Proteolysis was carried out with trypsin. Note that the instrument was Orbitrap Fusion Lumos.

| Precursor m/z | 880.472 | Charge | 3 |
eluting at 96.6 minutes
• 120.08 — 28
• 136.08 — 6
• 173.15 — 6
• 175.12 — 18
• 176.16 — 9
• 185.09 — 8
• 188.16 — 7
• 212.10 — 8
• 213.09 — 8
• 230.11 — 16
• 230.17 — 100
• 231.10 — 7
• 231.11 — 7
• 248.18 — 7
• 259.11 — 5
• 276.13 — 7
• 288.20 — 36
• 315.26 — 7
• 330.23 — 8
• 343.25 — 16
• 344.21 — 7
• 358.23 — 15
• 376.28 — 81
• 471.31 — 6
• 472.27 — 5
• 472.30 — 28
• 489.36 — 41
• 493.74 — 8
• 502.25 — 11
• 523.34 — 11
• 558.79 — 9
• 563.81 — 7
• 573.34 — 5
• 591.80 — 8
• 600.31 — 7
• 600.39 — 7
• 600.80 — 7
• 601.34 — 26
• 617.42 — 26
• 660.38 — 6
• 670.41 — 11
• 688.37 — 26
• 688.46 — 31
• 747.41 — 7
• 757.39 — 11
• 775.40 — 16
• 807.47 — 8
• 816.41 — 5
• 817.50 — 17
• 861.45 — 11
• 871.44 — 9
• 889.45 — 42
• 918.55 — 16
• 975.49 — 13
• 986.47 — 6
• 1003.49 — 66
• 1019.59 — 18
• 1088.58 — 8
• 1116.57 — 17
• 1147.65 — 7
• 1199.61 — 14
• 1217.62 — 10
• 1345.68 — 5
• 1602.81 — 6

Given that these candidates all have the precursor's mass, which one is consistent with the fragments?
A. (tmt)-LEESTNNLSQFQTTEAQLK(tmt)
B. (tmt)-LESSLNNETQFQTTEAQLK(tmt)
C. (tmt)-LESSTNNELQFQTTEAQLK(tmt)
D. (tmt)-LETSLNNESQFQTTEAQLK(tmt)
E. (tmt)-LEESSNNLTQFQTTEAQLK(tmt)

E fits best. Series b and y, matched ions: 14 for A, 13 for B, 15 for C, 14 for D and 18 for E.

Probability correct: 0.99
Fragment annotation: cleaved tag at 230.17; y1 at 376.28; b7 at 1003.49; b6 at 889.45; y2 at 489.36; y4 at 688.46; imm F at 120.08; b2 at 472.30; y3 at 617.42; b4 at 688.37; b3 at 601.34; y7 at 1019.59; b8 at 1116.57; y5 at 817.50; y6 at 918.55; b5 at 775.40; internal TQ at 230.11; b1 at 343.25; b9-H2O at 1199.61; a7 at 975.49; b5-H2O at 757.39; a6 at 861.45; b9 at 1217.62; b6-H2O at 871.44; internal TQ-H2O at 212.10; internal TE-H2O at 213.09; a8 at 1088.58; internal TE at 231.10; y3-NH3 at 600.39; y8 at 1147.65; a1 at 315.26; internal QF at 276.13; a5 at 747.41; a4 at 660.38; b7-NH3 at 986.47; a3 at 573.34; b10 at 1345.68